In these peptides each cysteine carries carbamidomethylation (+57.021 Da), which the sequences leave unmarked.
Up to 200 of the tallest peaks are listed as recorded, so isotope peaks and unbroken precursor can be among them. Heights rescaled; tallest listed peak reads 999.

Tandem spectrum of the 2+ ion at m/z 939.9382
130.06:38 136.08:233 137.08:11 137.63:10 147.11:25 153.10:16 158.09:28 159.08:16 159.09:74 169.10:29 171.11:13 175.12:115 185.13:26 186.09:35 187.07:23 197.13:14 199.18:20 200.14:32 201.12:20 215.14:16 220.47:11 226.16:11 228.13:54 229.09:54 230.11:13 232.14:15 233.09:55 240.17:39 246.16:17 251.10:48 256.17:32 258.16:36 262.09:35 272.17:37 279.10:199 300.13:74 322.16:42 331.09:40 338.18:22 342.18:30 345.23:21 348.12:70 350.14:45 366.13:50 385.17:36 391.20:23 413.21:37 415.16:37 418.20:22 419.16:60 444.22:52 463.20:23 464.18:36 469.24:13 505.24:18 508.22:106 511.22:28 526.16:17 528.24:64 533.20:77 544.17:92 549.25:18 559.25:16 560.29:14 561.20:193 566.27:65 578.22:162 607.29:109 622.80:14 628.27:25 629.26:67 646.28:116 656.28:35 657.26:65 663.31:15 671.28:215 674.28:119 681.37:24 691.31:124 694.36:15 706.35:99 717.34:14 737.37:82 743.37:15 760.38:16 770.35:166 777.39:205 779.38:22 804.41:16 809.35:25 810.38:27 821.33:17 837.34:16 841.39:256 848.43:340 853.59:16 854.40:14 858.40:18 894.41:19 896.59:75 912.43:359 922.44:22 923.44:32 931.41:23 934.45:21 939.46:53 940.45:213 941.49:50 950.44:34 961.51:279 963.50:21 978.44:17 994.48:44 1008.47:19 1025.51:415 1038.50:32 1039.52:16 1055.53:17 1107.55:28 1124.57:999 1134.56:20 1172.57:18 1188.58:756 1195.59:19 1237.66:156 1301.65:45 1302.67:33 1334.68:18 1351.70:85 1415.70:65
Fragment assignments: Y immonium = 136.08 | Y immonium iso1 = 137.08 | y1-NH3 = 158.09 | internal DA-CO = 159.08 | internal AV = 171.11 | y1 = 175.12 | internal LA = 185.13 | internal AN = 186.09 | internal DA = 187.07 | internal NI-CO = 200.14 | internal NI = 228.13 | internal NN = 229.09 | a2 = 251.10 | internal LAA = 256.17 | y2-CH4SO = 258.16 | b2 = 279.10 | internal ANN = 300.13 | y2 = 322.16 | internal NNI = 342.18 | b3 = 350.14 | internal NIY = 391.20 | internal ANNI = 413.21 | internal DANN = 415.16 | y4-CH4SO = 444.22 | b4 = 464.18 | internal NNIY = 505.24 | y4 = 508.22 | b5-NH3 = 561.20 | b5 = 578.22 | y5-CH4SO = 607.29 | a6 = 663.31 | y5 = 671.28 | b6-NH3 = 674.28 | b6 = 691.31 | y6-CH4SO = 706.35 | y6 = 770.35 | y7-CH4SO = 777.39 | b7-NH3 = 837.34 | y7 = 841.39 | y8-CH4SO = 848.43 | y15^2+ = 858.40 | y8-H2O = 894.41 | y8 = 912.43 | b8-NH3 = 950.44 | y9-CH4SO = 961.51 | y9 = 1025.51 | b9 = 1038.50 | b9 iso1 = 1039.52 | y10-CH4SO = 1124.57 | y10 = 1188.58 | y11-CH4SO = 1237.66 | y11 = 1301.65 | y11 iso1 = 1302.67 | y12-CH4SO = 1351.70 | y12 = 1415.70
Potential peptides: {"YDANNIYLAAVYGEM(ox)R": "99%"}
PTMs: oxidation on M15
Elemental formula: C83H123N21O27S
Monoisotopic mass: 1877.8618 Da
Explained intensity: 72%
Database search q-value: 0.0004
Protein match: Porin OmpF (ompF, A0A7H8UKZ6)
Residues: 237-252
Taxon: Enterobacter cloacae
Measured neutral mass: 1877.862 Da
Residues the ladder does not order: G13-E14

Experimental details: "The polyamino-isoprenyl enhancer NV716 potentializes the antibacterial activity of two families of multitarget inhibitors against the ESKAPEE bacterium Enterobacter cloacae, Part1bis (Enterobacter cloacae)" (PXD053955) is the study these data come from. Sample from Enterobacter cloacae. Experimental condition: strain: ATCC 23355; material: cell lysate; extract: streptavidin enrichment of click-labelled proteins. Peptides were generated by digestion with trypsin. The instrument was Q Exactive Plus. Note that fragments of known charge are reported as if singly charged.